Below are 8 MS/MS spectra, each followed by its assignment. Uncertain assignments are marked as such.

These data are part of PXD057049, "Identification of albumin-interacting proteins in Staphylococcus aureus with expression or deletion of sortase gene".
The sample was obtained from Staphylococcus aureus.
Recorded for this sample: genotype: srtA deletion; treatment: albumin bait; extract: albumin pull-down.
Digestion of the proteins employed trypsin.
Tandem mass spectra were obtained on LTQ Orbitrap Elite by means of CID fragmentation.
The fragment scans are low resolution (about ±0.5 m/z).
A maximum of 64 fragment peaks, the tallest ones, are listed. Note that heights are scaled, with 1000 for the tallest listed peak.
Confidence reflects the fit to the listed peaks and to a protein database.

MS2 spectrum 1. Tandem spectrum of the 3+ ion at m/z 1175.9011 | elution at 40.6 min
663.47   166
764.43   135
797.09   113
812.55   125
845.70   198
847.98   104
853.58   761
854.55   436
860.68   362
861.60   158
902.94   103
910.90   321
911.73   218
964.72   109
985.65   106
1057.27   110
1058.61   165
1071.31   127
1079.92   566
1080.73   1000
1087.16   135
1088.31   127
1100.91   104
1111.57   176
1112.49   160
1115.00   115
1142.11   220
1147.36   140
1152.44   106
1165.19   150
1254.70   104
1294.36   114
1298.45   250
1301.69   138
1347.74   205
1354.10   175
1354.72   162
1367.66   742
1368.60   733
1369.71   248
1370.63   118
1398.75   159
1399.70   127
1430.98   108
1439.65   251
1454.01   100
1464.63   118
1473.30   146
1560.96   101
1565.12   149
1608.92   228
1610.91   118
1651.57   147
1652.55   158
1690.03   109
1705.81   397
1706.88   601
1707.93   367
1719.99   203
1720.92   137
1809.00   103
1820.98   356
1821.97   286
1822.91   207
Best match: SHC(cam)IAEVE(me)KDAIPENLPPLTADFAEDKDVC(cam)K (outside chance) / SHC(cam)IAEVEKD(me)AIPENLPPLTADFAEDKDVC(cam)K (outside chance) / SHC(cam)IAE(me)VEKDAIPENLPPLTADFAEDKDVC(cam)K (outside chance) / SHC(cam)IAEVEK(me)DAIPENLPPLTADFAEDKDVC(cam)K (outside chance)
Protein's organism: Bos taurus
Identified fragments (best match): y15++ 853.58, b12 1367.66, b12 M+1 1368.60, y19++ 1079.92, y15 1705.81, b16 1820.98, b16++ or y24+++ 910.90, b16 M+1 1821.97, b26++ 1439.65, y14 1608.92, y30++ 1719.99, b15-H2O++ 845.70, y9 1111.57, y12 1398.75, y29++ 1651.57, y6 764.43, y12 M+1 1399.70, b13 1464.63, b20++ 1115.00, y8 964.72, b11 1254.70, b28++ 1560.96

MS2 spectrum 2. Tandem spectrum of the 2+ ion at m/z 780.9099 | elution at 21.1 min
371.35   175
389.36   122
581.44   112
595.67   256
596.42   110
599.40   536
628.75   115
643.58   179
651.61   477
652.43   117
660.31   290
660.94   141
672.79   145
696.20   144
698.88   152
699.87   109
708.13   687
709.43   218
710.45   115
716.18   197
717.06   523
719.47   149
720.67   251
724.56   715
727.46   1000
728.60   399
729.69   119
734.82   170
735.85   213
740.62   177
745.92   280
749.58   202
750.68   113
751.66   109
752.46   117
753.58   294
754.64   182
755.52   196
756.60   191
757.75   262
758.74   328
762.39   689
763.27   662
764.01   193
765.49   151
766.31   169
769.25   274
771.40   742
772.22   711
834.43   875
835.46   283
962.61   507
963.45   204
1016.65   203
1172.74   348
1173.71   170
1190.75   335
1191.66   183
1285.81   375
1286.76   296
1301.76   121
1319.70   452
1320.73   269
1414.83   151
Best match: LKEC(pam)C(cam)EKPLLEK (probable)
Backbone bonds with an ion: 9 of 11; Protein's organism: Homo sapiens; Stretches of unproven order: C5-E6, P8-L9
Identified fragments: y6 727.46, b6 834.43, y11++ 724.56, b11++ 708.13, y5 599.40, b7 962.61, y10 1319.70, y6 M+1 728.60, b10 1285.81, b9 1172.74, y9 1190.75, b10 M+1 1286.76, b6 M+1 835.46, y10 M+1 1320.73, b7 M+1 963.45, y8 1016.65, y9 M+1 1191.66, b10++ 643.58, b3 371.35, b9 M+1 1173.71, b11 1414.83, y3 389.36, y10-H2O 1301.76, y5-H2O 581.44

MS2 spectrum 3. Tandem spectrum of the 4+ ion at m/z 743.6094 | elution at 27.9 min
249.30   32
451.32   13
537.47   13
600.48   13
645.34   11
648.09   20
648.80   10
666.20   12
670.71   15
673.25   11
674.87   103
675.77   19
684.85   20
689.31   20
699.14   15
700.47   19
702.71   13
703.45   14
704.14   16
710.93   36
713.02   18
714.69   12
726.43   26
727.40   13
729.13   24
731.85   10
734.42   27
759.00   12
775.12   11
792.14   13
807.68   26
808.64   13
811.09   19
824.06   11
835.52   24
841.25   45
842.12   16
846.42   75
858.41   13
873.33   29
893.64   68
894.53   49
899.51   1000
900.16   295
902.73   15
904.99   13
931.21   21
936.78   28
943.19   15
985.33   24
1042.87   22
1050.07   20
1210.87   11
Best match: YIC(cam)ENQDSISSKLKEC(cam)C(cam)EKPLLEK (uncertain) / YIC(cam)DNQDTISSKLKEC(pam)C(cam)DKPLLEK (outside chance)
Identified fragments (best match): b22+++ or y22+++ 899.51, a2 249.30

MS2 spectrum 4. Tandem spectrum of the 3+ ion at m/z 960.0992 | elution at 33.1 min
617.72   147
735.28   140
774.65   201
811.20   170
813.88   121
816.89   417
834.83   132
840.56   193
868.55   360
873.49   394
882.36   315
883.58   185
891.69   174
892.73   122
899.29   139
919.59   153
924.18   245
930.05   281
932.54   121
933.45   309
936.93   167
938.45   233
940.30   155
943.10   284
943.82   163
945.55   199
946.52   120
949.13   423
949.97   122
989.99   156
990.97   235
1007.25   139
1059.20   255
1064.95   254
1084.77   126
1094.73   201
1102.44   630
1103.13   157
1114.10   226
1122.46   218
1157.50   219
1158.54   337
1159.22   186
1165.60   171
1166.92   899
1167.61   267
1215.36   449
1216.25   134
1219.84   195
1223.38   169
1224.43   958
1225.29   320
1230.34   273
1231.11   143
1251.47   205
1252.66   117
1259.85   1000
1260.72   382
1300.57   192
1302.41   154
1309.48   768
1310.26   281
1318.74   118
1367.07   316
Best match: TC(cam)VADESHAGC(cam)E(me)KSLHTLFGDELC(cam)K (outside chance) / TC(cam)VADESHAGC(cam)EKSLHTLFGDE(me)LC(cam)K (outside chance) / TC(cam)VADESHAGC(cam)EKSLHTLFGD(me)ELC(cam)K (outside chance) / TC(cam)VADESHAGC(cam)EK(me)SLHTLFGDELC(cam)K (outside chance)
Identified fragments (best match): y22++ 1259.85, y21++ 1224.43, y20++ 1166.92, y23++ 1309.48, y19++ 1102.44, y23+++ 873.49, y7 868.55, b24++ 1367.07, b8-H2O 882.36, b22++ 1230.34, y13++ 774.65, b21++ 1165.60, y17++ 989.99, y19+++ or a7 735.28

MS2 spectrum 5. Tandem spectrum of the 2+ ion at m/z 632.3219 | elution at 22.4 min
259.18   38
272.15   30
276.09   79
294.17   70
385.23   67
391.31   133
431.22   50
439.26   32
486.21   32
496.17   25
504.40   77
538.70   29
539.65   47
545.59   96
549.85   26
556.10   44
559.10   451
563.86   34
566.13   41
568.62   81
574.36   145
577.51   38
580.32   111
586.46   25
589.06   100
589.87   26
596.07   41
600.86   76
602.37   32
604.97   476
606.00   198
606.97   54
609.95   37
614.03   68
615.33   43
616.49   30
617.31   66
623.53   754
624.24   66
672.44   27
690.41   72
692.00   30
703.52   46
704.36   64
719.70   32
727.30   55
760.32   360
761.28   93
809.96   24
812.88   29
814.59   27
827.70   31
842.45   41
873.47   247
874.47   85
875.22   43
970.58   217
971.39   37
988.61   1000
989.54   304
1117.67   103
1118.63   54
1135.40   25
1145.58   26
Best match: FKDLGEE(me)HFK (probable)
Backbone bonds with an ion: 9 of 9; Protein's organism: Bos taurus; Stretches of unproven order: none
Identified fragments: y8 988.61, p-H2O++ 623.53, y9++ 559.10, y6 760.32, y8 M+1 989.54, y7 873.47, b8 970.58, y4 574.36, b3 391.31, b9 1117.67, y6 M+1 761.28, y7 M+1 874.47, b4 504.40, b6 690.41, y2 294.17, b9 M+1 1118.63, y3 431.22, y5 703.52, b2-NH3 259.18, b8 M+1 971.39, b6-H2O 672.44

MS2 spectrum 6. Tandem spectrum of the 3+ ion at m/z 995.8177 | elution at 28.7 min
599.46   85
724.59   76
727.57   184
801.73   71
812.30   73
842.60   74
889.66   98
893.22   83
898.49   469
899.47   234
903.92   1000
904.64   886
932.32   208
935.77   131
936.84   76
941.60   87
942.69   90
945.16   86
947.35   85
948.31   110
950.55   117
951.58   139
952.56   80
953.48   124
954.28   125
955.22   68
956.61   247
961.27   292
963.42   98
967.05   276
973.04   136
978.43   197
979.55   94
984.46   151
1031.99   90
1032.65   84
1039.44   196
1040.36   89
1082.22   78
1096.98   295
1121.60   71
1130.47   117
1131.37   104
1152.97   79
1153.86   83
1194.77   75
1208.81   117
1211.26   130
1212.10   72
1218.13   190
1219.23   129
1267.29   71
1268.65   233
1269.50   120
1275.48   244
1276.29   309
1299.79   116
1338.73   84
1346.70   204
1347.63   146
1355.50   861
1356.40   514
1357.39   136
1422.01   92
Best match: YIC(cam)ENQDSISSKLKEC(cam)C(cam)E(me)KPLLEK (outside chance)
Identified fragments: y22+++ 903.92, y22++ or b22++ 1355.50, b15++ 898.49, y21++ 1275.48, y15++ 932.32, b16++ 978.43, y6 727.57, b18++ 1130.47, b15-H2O++ 889.66, y17++ 1031.99, b23+++ 947.35, y5 599.46, y19++ 1153.86, y11++ 724.59

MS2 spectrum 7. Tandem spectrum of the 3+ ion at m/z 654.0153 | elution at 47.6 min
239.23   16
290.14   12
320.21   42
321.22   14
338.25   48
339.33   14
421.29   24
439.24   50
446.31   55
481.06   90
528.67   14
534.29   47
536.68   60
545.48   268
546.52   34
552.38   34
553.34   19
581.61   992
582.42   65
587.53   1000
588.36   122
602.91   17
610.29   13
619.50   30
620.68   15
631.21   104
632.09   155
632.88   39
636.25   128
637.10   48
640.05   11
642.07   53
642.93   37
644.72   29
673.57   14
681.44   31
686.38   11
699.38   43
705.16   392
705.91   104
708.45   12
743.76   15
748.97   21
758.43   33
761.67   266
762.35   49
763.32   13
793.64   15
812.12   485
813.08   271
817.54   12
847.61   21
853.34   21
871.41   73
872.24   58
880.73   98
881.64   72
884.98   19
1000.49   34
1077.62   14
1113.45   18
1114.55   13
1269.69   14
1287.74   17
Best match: SLHTLFGDELC(cam)K(me)VASLR (favoured) / SLHTLFGDE(me)LC(cam)KVASLR (outside chance)
Protein's organism: Bos taurus
Identified fragments (best match): y15+++ 587.53, y15-H2O+++ 581.61, y14++ 812.12, y12++ 705.16, y9++ or y5 545.48, y13++ 761.67, y11++ 631.21, y15++ 880.73, y8++ 481.06, b8 871.41, y4 446.31, b4 439.24, b3 338.25, b5-H2O 534.29, b6 699.38, b3-H2O 320.21, b5 552.38, b9 1000.49, b6-H2O 681.44, y7 847.61, b13-H2O++ 748.97

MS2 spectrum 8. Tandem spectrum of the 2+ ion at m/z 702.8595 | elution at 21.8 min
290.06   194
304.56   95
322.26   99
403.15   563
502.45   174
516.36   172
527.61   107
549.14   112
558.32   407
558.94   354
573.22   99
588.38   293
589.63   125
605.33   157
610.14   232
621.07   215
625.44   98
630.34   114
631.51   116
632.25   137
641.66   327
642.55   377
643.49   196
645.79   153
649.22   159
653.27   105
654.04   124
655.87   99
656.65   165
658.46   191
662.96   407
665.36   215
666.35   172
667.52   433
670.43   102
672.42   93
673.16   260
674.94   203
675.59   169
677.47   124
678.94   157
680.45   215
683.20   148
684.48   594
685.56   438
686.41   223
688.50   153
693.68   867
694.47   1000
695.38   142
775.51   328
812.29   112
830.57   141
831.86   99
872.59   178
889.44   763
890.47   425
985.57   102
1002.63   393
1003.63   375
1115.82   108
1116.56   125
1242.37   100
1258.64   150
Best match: unidentified